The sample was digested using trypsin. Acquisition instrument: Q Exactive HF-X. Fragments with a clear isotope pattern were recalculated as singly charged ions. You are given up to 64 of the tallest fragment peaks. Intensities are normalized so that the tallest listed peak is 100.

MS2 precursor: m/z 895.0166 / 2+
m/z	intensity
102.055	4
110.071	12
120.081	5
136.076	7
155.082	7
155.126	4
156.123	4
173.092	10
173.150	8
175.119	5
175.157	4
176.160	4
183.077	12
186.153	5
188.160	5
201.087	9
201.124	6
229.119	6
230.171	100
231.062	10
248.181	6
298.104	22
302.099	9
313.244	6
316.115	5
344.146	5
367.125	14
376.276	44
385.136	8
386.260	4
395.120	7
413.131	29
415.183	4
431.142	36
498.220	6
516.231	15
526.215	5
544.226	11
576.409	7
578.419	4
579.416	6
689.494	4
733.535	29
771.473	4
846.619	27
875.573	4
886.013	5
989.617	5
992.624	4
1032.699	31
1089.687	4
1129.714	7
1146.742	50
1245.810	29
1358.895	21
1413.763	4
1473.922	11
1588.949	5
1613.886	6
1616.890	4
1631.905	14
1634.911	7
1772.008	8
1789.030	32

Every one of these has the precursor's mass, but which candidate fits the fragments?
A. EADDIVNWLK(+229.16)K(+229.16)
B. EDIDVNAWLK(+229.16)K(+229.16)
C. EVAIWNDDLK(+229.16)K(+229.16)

A
Matches among the b and y ions: 14 for A, 5 for B and 5 for C.

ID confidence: secure
Assignments:
m/z 102.06: a1
m/z 173.09: a2
m/z 183.08: b2-H2O
m/z 201.09: b2
m/z 201.12: internal-DI-CO
m/z 229.12: internal-DI
m/z 230.17: intact tag
m/z 231.06: internal-DD
m/z 298.10: b3-H2O
m/z 302.10: internal-ADD
m/z 316.12: b3
m/z 344.15: internal-DDI
m/z 376.28: y1
m/z 413.13: b4-H2O
m/z 415.18: internal-ADDI
m/z 431.14: b4
m/z 516.23: a5
m/z 526.22: b5-H2O
m/z 544.23: b5
m/z 733.54: y2
m/z 771.47: internal-NWLK(+229.16)
m/z 846.62: y3
m/z 886.01: precursor-H2O²⁺
m/z 1032.70: y4
m/z 1129.71: y5-NH3
m/z 1146.74: y5
m/z 1245.81: y6
m/z 1358.90: y7
m/z 1413.76: b10
m/z 1473.92: y8
m/z 1588.95: y9
m/z 1789.03: precursor